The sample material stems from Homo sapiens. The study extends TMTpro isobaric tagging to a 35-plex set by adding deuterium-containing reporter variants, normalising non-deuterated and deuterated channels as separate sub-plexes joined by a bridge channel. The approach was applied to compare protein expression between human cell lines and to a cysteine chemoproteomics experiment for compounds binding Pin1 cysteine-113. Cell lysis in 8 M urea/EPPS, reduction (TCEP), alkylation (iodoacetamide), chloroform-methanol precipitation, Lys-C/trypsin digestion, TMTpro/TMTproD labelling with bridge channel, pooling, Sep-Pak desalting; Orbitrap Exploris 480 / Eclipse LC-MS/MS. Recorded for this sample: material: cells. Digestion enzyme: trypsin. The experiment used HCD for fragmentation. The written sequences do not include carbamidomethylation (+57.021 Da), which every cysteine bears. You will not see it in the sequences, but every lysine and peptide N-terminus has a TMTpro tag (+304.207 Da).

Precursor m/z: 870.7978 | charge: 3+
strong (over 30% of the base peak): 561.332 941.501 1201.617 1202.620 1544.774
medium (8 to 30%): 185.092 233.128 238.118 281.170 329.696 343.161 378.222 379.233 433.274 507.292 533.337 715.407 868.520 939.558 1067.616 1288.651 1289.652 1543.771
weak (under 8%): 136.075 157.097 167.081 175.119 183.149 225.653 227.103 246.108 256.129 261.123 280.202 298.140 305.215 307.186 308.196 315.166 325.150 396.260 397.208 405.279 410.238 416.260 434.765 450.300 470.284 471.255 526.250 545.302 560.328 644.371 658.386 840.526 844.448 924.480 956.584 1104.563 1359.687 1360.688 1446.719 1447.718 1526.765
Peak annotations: {"immonium Y": 136.075, "int PS-28": 157.097, "int PS-18": 167.081, "y1": 175.119, "int PS": 185.092, "int PE": 227.103, "int PY-28": 233.128, "int PSA-18": 238.118, "int SAS": 246.108, "int PSA": 256.129, "int PY": 261.123, "int PEA": 298.140, "whole tag": 305.215, "int PPL": 308.196, "int PSAS": 343.161, "int PPLA": 379.233, "int PEAV": 397.208, "a1": 405.279, "int PLAQ": 410.238, "y3": 416.260, "b1": 433.274, "y8^2+": 471.255, "int PPLAQ": 507.292, "int PEAVE": 526.250, "a2": 533.337, "y4": 545.302, "b2": 561.332, "y5": 644.371, "b3": 658.386, "y6": 715.407, "a5": 840.526, "y7": 844.448, "b5": 868.520, "y8-17": 924.480, "b6": 939.558, "y8": 941.501, "b7": 1067.616, "y9": 1104.563, "y10": 1201.617, "y10 iso1": 1202.620, "y11": 1288.651, "y11 iso1": 1289.652, "y12": 1359.687, "y12 iso1": 1360.688, "y13": 1446.719, "y13 iso1": 1447.718, "y14": 1543.771, "y14 iso1": 1544.774}
Match: QQPPLAQPSASPYPEAVELQR
Assignment confidence: very high
Next best: none found
PTMs: only the fixed ones | Chemical formula: C110[13C]7H185N29[15N]2O36 | Calculated mass: 2609.3774 Da | Mass error: -2.2 ppm | Explained intensity: 86% | Bond coverage: 18 of 20 | Source protein: ATP-dependent RNA helicase DHX33 (DHX33, Q9H6R0) | Position in protein: 51-71 | Organism: Homo sapiens | Precursor neutral mass: 2609.372 Da | Residues the ladder does not order: P4-L5, L19-Q20